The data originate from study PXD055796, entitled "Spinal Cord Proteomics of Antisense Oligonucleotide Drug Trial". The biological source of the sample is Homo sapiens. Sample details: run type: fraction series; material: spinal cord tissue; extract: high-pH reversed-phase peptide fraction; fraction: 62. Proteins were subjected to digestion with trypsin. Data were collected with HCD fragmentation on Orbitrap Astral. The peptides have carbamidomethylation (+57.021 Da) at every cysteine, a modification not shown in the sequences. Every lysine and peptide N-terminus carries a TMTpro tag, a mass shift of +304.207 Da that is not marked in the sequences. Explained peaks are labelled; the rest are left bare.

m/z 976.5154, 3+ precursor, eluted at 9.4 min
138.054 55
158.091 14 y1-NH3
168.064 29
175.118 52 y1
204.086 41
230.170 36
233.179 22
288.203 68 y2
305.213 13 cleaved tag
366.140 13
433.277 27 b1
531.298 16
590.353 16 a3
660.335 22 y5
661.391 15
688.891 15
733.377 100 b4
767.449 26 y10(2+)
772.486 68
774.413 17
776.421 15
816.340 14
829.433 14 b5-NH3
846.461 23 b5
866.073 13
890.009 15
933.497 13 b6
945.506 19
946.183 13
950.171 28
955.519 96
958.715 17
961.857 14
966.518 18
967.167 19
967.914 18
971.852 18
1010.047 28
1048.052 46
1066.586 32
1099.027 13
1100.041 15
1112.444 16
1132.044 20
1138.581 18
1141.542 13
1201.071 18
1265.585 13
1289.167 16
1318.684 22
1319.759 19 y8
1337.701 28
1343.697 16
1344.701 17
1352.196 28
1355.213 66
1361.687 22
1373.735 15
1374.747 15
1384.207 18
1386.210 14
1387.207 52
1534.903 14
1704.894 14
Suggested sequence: QNADISAM[Oxidation]QDTINKLENELR
Confidence in the match: very high
Also possible: none in contention
Elemental formula: C110[13C]14H209N31[15N]4O43S
Precursor error: -2.4 ppm
Backbone bonds with an ion: 9 of 19
From protein: Neurofilament light polypeptide (NEFL, P07196)
Species: Homo sapiens